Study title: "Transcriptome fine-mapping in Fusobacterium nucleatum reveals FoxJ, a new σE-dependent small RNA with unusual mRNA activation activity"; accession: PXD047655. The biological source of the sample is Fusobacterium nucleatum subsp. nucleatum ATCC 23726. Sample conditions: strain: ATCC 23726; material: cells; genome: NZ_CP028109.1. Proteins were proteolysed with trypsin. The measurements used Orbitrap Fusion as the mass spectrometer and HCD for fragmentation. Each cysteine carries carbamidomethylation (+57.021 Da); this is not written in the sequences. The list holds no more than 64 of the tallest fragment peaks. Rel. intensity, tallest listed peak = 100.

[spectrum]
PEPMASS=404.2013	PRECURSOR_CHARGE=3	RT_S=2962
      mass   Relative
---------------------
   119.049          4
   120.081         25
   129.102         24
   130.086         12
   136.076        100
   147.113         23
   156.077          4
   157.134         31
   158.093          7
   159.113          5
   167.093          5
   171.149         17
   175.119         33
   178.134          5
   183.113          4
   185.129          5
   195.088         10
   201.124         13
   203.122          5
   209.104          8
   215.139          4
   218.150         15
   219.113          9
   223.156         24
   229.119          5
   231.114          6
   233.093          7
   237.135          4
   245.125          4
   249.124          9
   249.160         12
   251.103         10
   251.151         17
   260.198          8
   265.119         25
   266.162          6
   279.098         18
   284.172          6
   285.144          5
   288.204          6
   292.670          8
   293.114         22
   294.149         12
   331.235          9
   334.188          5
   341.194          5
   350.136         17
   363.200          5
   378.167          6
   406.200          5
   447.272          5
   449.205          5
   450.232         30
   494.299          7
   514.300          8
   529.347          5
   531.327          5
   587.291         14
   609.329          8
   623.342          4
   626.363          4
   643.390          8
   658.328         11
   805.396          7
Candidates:
- LYEFAHSTSR (99%)
Modified residues: none
Formula: C54H79N15O17
Calculated monoisotopic mass: 1209.5778 Da
Precursor mass error: +3.5 ppm
Backbone bonds with an ion: 6 of 9
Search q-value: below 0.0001
Source protein: FMN-binding domain protein (HMPREF0397_1354, D5RDR9)
Protein's organism: Fusobacterium nucleatum
Precursor neutral mass: 1209.582 Da
Order not shown by the fragments: L1-E3, T8-S9
Peak annotations: 120.081 = imm. F, 136.076 = imm. Y, 158.093 = y1-NH3, 175.119 = y1, 245.125 = y2-NH3, 249.160 = a2, 285.144 = y5-H2O^2+, 294.149 = y5^2+, 363.200 = y3, 406.200 = b3, 450.232 = y4, 587.291 = y5, 658.328 = y6, 805.396 = y7